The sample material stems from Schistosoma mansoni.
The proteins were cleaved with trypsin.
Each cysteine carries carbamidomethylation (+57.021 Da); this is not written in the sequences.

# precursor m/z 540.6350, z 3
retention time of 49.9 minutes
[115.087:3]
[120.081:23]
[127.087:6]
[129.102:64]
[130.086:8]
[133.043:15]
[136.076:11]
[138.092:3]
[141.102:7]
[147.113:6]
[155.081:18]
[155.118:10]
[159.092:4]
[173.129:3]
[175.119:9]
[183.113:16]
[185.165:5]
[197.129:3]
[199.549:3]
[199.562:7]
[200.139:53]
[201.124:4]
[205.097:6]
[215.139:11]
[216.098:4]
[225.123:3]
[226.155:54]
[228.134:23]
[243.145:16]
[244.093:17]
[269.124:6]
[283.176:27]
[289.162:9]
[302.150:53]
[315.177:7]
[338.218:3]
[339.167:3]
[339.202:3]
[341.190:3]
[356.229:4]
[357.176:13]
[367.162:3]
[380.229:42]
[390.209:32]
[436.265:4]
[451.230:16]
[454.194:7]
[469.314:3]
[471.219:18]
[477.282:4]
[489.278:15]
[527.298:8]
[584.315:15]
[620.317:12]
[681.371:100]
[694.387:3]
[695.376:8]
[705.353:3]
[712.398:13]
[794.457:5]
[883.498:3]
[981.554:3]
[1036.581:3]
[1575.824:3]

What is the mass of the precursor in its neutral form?
Neutral mass: 1618.883 Da; formula: (m/z − 1.00728) × 3.

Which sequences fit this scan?
NLNEINKIPGPKPW
Match confidence: confident

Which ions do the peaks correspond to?
m/z 159.092: immonium W
m/z 200.139: a2
m/z 205.097: y1
m/z 228.134: b2
m/z 283.176: int(GPK)
m/z 302.150: y2
m/z 339.167: int(LNE-H2O)
m/z 341.190: y6(2+)
m/z 356.229: int(INK)
m/z 357.176: int(LNE)
m/z 380.229: int(PGPK)
m/z 454.194: b4-NH3
m/z 469.314: int(INKI)
m/z 471.219: b4
m/z 477.282: int(PGPKP)
m/z 527.298: y4
m/z 681.371: y6
m/z 794.457: y7
m/z 1036.581: b9

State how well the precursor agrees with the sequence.
That is an error of 0.0 ppm, since the calculated m/z is 540.6350.